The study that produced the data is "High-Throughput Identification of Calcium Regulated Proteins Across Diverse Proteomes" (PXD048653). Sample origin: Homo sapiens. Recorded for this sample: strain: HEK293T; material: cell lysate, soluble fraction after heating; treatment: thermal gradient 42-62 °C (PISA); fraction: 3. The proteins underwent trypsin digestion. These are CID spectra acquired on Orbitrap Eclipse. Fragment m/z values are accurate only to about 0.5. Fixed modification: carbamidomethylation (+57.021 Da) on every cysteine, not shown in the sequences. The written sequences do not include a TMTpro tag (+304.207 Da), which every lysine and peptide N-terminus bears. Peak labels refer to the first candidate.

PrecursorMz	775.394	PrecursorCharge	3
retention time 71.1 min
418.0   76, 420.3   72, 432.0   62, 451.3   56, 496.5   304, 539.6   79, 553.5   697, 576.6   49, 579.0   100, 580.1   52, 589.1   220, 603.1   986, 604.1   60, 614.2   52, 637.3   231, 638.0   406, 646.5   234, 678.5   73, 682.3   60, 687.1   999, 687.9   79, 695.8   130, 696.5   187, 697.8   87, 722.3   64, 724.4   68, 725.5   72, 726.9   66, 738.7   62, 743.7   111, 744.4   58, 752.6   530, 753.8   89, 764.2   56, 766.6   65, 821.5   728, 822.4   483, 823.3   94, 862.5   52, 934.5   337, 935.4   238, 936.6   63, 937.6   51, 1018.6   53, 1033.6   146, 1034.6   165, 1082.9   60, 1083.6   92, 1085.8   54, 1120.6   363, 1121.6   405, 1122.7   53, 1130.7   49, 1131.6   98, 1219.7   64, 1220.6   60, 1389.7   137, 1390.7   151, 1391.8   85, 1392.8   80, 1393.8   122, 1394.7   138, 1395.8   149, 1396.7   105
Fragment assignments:
687.1 b10-18^2+
603.1 b8^2+
821.5 y6
553.5 b7^2+
752.6 b11^2+
822.4 y6 M+1
1120.6 y9
934.5 y7
496.5 b6^2+
935.4 y7 M+1
646.5 b9^2+
637.3 b9-18^2+
1390.7 b10
1033.6 y8
695.8 b10^2+
743.7 b11-18^2+
1391.8 b10 M+1
725.5 b4
724.4 y5
1219.7 y10
432.0 b5^2+
1220.6 y10 M+1
862.5 b5
Possible identities:
1. IGYSHENVSVIPNCQFR, 0.99
Calculated mass: 2323.1704 Da
Stretches of unproven order: I1-S4, N13-R17